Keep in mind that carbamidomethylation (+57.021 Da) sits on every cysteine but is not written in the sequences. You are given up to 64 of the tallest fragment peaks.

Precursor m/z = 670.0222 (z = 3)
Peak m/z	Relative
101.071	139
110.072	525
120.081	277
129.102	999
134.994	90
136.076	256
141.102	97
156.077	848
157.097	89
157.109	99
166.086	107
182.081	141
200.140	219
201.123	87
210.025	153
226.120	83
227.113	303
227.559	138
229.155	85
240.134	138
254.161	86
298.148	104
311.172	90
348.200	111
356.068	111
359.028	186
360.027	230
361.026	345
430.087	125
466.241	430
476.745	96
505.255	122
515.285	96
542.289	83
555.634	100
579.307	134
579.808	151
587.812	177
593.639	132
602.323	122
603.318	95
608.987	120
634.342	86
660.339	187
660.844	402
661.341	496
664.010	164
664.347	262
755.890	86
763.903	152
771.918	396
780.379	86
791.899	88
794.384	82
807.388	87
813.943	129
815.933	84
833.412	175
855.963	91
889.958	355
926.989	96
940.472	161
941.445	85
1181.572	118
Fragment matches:
imm(Q) 101.07
imm(H) 110.07
y_1+ 156.08
y_2+ 227.11
internal PAA 240.13
y_3+ 298.15
internal PAAA 311.17
y_5+ 466.24
y_19+++ 593.64
parent-H2O+++ 664.01
parent-NH3+++ 664.35
b_16++ 771.92
y_18++ 833.41
b_18++ 855.96
y_19++ 889.96
b_20++ 926.99
y_20++ 940.47
y_10+ 941.45
Sequence: KTLAQAARGVAASTTDPAAAH (90%)
Mods: none
Chemical formula: C84H142N28O29
Monoisotopic mass: 2007.0498 Da
Mass error: -2.5 ppm
Share of listed intensity explained: 37%
Source protein: Talin-2 (TLN2, Q9Y4G6)
Taxon: Homo sapiens
Termini: one end was not made by the enzyme

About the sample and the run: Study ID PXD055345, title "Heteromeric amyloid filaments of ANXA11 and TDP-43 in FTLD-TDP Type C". Sample: Homo sapiens. Digested with chymotrypsin. Acquisition: HCD on Q Exactive Plus.